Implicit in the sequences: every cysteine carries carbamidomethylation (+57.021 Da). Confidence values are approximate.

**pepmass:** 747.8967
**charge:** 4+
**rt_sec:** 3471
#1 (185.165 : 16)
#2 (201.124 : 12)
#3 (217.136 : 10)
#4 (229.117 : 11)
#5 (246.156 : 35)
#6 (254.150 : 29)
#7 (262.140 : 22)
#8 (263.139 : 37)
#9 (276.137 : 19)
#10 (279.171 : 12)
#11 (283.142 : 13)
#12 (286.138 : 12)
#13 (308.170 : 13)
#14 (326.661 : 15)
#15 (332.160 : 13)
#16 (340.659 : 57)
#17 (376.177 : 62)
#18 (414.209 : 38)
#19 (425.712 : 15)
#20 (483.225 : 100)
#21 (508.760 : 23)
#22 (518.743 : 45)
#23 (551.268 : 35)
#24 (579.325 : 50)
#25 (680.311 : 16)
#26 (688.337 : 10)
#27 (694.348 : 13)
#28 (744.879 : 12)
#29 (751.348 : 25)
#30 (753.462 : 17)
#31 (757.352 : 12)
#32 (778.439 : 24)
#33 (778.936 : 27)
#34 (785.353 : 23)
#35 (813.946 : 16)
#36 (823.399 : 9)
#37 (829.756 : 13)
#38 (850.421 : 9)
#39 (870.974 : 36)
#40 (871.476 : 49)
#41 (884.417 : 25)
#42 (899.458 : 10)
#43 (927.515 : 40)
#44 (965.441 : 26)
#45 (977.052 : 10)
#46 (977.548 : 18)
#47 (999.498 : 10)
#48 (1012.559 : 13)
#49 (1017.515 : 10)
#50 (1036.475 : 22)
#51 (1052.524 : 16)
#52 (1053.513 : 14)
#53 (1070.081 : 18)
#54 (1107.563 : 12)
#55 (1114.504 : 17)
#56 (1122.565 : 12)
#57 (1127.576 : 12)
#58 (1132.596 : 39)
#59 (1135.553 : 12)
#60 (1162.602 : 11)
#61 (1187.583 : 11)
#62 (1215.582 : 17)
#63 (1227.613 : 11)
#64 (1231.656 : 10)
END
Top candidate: ARADHEAVDAVLNAPARVPVLEDQLYR, probability 0.99
Modifications: none
Matched intensity: 63%
Cleavages seen: 16 of 26
Source protein: Uncharacterized protein (LMXM_04_0690, E9AK52)
Position in protein: 225-251
Taxon: Leishmania mexicana
Observed mass: 2987.558 Da
Marked peaks:
b5^2	276.14
NAP internal	283.14
AVD internal	286.14
b6^2	340.66
b7^2	376.18
b4	414.21
b8^2	425.71
b9^2	483.23
b10^2	518.74
b5	551.27
y4	579.33
b6	680.31
y5	694.35
b7	751.35
y13^2	778.44
y13^2 13C	778.94
y14^2	813.95
y6	823.40
b8	850.42
y15^2	870.97
y15^2 13C	871.48
y16^2	927.52
b9	965.44
y17^2	977.05
y17^2 13C	977.55
y18^2	1012.56
b10	1036.48
y19^2	1070.08
y9	1132.60
b11	1135.55
y10	1231.66

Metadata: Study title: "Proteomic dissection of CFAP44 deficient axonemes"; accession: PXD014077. organism=Leishmania mexicana MHOM/GT/2001/U1103. Sample conditions: strain: MHOM/GT/2001/U1103 Cas9 T7; material: flagellar skeletons (axonemes) of promastigotes; genotype: parental (Cas9 T7); extract: detergent- and salt-insoluble flagellar skeleton fraction. The proteins had been digested by trypsin. Acquisition details: instrument Q Exactive, fragmentation HCD.